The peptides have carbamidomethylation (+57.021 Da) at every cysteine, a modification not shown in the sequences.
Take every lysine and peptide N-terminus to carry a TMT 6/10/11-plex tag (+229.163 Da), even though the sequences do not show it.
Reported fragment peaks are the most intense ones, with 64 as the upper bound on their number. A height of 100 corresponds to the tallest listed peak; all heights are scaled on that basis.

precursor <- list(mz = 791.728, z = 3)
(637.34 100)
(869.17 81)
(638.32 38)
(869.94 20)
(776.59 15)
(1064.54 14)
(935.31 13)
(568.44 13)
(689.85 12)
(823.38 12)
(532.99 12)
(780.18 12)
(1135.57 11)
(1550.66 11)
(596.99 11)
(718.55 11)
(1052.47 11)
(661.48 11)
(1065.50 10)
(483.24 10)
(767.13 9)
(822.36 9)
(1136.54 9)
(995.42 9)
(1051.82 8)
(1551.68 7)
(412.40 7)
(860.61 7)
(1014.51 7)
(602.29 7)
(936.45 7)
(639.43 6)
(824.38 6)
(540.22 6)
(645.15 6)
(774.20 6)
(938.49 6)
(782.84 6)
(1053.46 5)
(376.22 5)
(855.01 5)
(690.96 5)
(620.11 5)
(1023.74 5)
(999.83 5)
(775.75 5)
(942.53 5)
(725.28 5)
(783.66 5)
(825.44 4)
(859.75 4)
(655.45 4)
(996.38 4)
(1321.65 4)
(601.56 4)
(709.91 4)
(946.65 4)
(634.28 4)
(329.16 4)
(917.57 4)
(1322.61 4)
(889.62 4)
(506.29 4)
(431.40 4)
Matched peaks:
y(3) +GPR	329.16
y(5) +PG	483.24
y(6) +G	540.22
y(7) +P	637.34
y(8) +W	823.38
y(9) +D	938.49
y(10) +G	995.42
y(11) +G	1052.47
y(14)++ +AGE	655.45
y(16)++ +LE	776.59
b(2) +YL	506.29
b(3) +Q	634.28
b(5) +GM	822.36
b(7) +LE	1064.54
b(7)++	532.99
b(8) +A	1135.57
b(8)++	568.44
b(9)++ +G	596.99
b(10) +E	1321.65
b(10)++	661.48
b(11)++ +G	689.85
b(12)++ +G	718.55
b(13) +D	1550.66
b(14)++ +W	869.17
b(13)-H2O++ or y(16)-H2O++	767.13
y(7) iso1	638.32
y(8) iso1	824.38
y(10) iso1	996.38
y(11) iso1	1053.46
b(7) iso1	1065.50
b(8) iso1	1136.54
b(10) iso1	1322.61
Rank 1: YLQGMLEAGEGGDWPGPGGPR
Conf.: 0.99
Chemical formula: C102[13C]4H158N27[15N]O32S
Bonds covered: 14 of 20
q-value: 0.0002
Source protein: PDZ and LIM domain protein 4 (PDLIM4, P50479)
Residues: 213-233
Organism: Homo sapiens
Neutral mass: 2372.162 Da

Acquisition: Organism(s): Homo sapiens. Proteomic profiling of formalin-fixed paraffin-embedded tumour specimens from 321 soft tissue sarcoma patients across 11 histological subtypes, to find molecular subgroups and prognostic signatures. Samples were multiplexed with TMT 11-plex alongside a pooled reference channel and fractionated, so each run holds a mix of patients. Sample conditions: material: formalin-fixed paraffin-embedded tumour tissue; clinical group: soft tissue sarcoma; mixed: 10 sarcoma patient samples plus pooled reference; fraction: high-pH fraction 05. Digestion enzyme: trypsin. These are CID spectra acquired on Orbitrap Fusion Lumos. Expect fragment mass errors of up to 0.5 m/z.